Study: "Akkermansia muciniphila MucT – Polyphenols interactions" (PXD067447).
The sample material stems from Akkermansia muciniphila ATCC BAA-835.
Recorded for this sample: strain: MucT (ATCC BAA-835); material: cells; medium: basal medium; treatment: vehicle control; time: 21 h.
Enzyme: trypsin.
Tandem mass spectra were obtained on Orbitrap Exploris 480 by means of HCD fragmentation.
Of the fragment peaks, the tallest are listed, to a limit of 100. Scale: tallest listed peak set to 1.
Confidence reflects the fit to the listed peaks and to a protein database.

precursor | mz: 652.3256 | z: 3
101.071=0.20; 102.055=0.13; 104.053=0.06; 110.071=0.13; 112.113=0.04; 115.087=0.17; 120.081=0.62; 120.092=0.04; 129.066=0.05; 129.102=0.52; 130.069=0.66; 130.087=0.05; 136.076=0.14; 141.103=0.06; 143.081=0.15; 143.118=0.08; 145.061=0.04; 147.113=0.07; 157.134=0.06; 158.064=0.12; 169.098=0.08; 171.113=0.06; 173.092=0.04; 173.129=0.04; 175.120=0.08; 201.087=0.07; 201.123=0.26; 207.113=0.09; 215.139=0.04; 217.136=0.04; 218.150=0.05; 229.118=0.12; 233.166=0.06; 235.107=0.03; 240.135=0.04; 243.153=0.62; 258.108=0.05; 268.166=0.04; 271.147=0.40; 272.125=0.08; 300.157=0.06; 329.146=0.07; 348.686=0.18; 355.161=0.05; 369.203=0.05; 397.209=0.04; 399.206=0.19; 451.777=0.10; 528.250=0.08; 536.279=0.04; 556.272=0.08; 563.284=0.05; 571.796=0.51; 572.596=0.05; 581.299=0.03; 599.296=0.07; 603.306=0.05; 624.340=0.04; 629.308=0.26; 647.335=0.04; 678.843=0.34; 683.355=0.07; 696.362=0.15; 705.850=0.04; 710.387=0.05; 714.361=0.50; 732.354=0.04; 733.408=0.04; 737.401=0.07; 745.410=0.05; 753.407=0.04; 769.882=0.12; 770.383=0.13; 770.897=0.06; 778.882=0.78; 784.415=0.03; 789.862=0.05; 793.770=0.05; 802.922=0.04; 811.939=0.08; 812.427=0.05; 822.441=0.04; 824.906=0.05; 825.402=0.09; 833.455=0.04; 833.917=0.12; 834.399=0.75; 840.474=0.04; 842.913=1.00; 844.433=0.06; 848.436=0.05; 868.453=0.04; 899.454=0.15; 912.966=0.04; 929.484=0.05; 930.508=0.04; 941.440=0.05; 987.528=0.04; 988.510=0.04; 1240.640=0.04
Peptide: (+26)-MLQEAVDALFDNGRHGR (confidence 90%)
Theoretical neutral mass: 1953.9479 Da
Mass error: +3.6 ppm
Matched intensity: 67%
Organism: Akkermansia muciniphila
Order not shown by the fragments: L9-D11, N12-R14, H15-G16
Assignments:
- Q immonium, 101.07
- E immonium, 102.06
- M immonium, 104.05
- H immonium, 110.07
- F immonium, 120.08
- a1, 130.07
- int. AV-CO, 143.12
- b1, 158.06
- int. AV, 171.11
- int. EA-CO, 173.09
- y1, 175.12
- int. EA, 201.09
- a2, 243.15
- int. QE, 258.11
- b2, 271.15
- int. EAV, 300.16
- int. QEA, 329.15
- y6++, 348.69
- y3, 369.20
- b3, 399.21
- b4, 528.25
- y9++, 536.28
- y10-NH3++, 563.28
- y10++, 571.80
- y11++, 629.31
- y12++, 678.84
- y6, 696.36
- y13-NH3++, 705.85
- y13++, 714.36
- y14-H2O++, 769.88
- y14-H2O++ M+1, 770.38
- y14++, 778.88
- y15-NH3++, 834.40
- y15++, 842.91
- y16++, 899.45
- y8-NH3, 941.44